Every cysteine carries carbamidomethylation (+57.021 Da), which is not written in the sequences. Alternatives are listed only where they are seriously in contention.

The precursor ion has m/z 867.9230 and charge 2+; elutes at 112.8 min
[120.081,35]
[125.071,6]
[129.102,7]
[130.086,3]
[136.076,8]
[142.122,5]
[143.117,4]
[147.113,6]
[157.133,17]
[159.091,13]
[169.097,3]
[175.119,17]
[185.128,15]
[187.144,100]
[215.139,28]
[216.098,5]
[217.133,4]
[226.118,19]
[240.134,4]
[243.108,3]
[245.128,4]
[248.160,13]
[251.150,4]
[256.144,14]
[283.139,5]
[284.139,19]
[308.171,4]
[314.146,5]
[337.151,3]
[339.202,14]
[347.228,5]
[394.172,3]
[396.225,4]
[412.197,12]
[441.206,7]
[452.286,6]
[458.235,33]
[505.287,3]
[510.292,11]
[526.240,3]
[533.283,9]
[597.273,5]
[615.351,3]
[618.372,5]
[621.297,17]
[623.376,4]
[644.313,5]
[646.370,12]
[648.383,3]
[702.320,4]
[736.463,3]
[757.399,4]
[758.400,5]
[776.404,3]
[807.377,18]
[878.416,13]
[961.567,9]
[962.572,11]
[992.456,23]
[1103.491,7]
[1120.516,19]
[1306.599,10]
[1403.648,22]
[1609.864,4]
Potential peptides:
1. AIFPWQNAWYPADR - 99%
Molecular formula: C84H111N21O20
Theoretical neutral mass: 1733.8314 Da
Precursor error: +0.0 ppm
Intensity explained: 43%
Cleavages seen: 10 of 13
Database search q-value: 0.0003
Neutral mass: 1733.831 Da
Explained peaks: 120.08 [imm F]; 458.24 [y4+]; 992.46 [y8+]; 1403.65 [y11+]; 1120.52 [y9+]; 807.38 [y6+]; 175.12 [y1+]; 157.13 [a2+]; 621.30 [y5+]; 185.13 [b2+]; 878.42 [y7+]; 159.09 [imm W]; 412.20 [int PWQ]; 1306.60 [y10+]; 136.08 [imm Y]; 1103.49 [y9-NH3+]; 441.21 [y4-NH3+]; 597.27 [int PWQNA]; 314.15 [int QNA]; 526.24 [int PWQN]

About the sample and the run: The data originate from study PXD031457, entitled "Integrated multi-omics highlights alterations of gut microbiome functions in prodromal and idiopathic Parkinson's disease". Multi-omics study (metagenomics, metatranscriptomics, metabolomics and metaproteomics) of fecal microbiomes from people with Parkinson's disease, people with idiopathic REM sleep behaviour disorder (a prodrome of Parkinson's disease) and healthy controls. These runs are label-free metaproteomics of stool samples, aimed at functional differences of the gut microbiome between the groups. Sample details: organism: human gut metagenome; material: feces. Digested with trypsin. Data acquired on Q Exactive HF.